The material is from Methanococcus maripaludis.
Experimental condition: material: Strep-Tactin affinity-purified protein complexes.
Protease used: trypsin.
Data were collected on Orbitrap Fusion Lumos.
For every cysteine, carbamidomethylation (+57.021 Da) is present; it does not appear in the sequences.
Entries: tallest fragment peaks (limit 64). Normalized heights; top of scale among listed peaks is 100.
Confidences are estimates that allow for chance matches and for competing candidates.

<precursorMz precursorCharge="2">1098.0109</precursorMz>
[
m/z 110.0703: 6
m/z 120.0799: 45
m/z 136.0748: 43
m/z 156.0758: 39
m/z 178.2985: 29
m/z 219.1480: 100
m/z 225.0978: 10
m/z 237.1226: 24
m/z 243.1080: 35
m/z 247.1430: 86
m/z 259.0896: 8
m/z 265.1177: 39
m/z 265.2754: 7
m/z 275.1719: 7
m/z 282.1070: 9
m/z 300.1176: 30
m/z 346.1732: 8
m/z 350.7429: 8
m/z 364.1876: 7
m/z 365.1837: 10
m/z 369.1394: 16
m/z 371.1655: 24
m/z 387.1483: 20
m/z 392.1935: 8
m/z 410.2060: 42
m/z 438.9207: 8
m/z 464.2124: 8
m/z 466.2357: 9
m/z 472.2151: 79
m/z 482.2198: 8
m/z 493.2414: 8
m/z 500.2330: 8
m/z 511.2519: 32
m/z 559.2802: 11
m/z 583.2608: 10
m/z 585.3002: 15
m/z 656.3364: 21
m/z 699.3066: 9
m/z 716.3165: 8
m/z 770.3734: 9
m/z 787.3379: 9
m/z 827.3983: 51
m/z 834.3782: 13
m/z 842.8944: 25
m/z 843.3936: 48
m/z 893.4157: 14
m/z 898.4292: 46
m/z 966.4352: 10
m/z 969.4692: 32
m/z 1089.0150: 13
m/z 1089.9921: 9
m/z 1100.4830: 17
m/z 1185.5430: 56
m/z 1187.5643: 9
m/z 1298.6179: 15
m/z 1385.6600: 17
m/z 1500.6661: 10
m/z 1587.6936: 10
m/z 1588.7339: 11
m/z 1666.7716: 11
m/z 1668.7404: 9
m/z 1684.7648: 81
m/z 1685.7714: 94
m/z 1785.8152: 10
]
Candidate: FVYTPSDSLSEAAGNAITGASH
Chance of being right: 0.99
Not ruled out: nothing close
Calculated monoisotopic mass: 2194.0178 Da | Mass error: -4.8 ppm | Intensity explained: 86% | Cleavages seen: 18 of 21 | Source protein: Methanogen extracellular protein (TIGR04279 family) (MMP0369, Q6M0A2) | Residues: 51-72 | Residues whose order the peaks leave open: F1-V2, S10-E11, G19-A20
Fragment matches: {"110.0703": "Imm-H", "120.0799": "Imm-F", "136.0748": "Imm-Y", "156.0758": "y1", "219.1480": "a2", "225.0978": "y2-H2O", "237.1226": "int. YT-CO", "243.1080": "y2", "247.1430": "b2", "265.1177": "int. YT", "282.1070": "int. PSD-H2O", "300.1176": "int. PSD", "346.1732": "int. VYT-H2O", "364.1876": "int. VYT", "371.1655": "y4", "387.1483": "int. PSDS", "392.1935": "b3-H2O", "410.2060": "b3", "472.2151": "y5", "493.2414": "b4-H2O", "500.2330": "int. PSDSL", "511.2519": "b4", "585.3002": "y6", "656.3364": "y7", "770.3734": "y8", "827.3983": "y9", "834.3782": "y18-NH3 2+", "842.8944": "y18 2+", "843.3936": "y18 2+ M+1", "893.4157": "y19 2+", "898.4292": "y10", "966.4352": "y20-NH3 2+", "969.4692": "y11", "1089.0150": "prec-H2O 2+", "1185.5430": "y13", "1298.6179": "y14", "1385.6600": "y15", "1500.6661": "y16", "1587.6936": "y17", "1666.7716": "y18-H2O", "1684.7648": "y18", "1685.7714": "y18 M+1", "1785.8152": "y19"}